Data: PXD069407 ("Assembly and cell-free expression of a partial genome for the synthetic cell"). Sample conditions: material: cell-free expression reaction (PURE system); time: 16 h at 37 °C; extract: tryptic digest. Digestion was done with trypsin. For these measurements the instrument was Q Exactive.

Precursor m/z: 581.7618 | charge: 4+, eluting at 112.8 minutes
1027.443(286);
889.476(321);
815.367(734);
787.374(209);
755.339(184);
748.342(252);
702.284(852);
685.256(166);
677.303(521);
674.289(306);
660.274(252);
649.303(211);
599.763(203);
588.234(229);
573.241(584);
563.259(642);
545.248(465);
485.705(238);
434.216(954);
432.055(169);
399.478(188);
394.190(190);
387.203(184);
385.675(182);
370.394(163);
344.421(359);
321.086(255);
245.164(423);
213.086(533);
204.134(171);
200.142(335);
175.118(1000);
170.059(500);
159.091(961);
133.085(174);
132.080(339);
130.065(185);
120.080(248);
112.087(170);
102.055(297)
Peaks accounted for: 175.118 -> y1, 434.216 -> y3, 563.259 -> y4, 677.303 -> y5, 748.342 -> y6, 599.763 -> y10 2+, 649.303 -> y11 2+, 755.339 -> y13 2+, 573.241 -> b4, 702.284 -> b5, 815.367 -> b6, 1027.443 -> b8, 545.248 -> y4-H2O, 660.274 -> y5-NH3, 685.256 -> b5-NH3, 674.289 -> a5, 787.374 -> a6, 213.086 -> int. PD, 102.055 -> immonium E, 112.087 -> immonium R-NH3, 159.091 -> immonium W
Peptide: WDRDELPDVIDALANEMQR and a calcium ion in place of two protons (+37.947 Da), position not fixed by the fragments
Posterior probability: 0.90
Close rivals: n/a
Source protein: Glycerol-3-phosphate acyltransferase (plsB, P58130) | Protein positions: 657-675 | Neutral mass: 2323.018 Da